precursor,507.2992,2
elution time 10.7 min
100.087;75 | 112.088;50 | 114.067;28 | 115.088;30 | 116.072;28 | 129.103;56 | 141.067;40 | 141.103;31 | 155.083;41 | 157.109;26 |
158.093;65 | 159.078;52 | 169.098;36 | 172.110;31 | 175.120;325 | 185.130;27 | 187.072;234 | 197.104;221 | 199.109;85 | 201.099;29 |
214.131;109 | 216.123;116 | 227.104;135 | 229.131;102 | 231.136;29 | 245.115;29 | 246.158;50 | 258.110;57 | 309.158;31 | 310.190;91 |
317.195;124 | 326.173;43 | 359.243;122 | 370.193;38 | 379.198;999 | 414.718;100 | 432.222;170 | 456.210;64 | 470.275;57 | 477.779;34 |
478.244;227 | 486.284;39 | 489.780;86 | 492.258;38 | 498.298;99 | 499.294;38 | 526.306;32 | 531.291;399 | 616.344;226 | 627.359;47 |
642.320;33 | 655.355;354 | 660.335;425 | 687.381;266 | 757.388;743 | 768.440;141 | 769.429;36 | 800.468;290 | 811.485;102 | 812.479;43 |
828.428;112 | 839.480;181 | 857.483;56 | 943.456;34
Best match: GRLAGAEIAR
Conf.: 0.99
Chemical formula: C42H76N16O13 | Theoretical neutral mass: 1012.5778 Da | Error: +6.0 ppm | Intensity explained: 37% | Cleavages seen: 7 of 9 | Observed mass: 1012.584 Da | Order not fixed by the main ion series: G1-R2, G5-A6
Peak identities: 655.355 b7, 175.120 y1, 800.468 y8, 687.381 y7, 616.344 y6, 197.104 b2-NH3, 839.480 b9, 768.440 b8, 359.243 y3, 214.131 b2, 811.485 a9, 229.131 y2-NH3, 498.298 precursor-H2O++, 310.190 b3-NH3, 158.093 y1-NH3, 258.110 internal GAE, 470.275 y4-H2O, 112.088 imm. R-NH3, 246.158 y2, 627.359 a7, 526.306 b6, 157.109 y1-H2O

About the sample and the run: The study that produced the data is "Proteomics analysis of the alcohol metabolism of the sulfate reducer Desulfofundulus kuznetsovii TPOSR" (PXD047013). The sample comes from Desulfofundulus sp. TPOSR. Sample details: strain: TPOSR (DSM 110707); genome: GCF_011393055.1; material: cells; time: mid-exponential phase. Protease: trypsin. How were the spectra acquired? On Orbitrap Exploris 480, using HCD.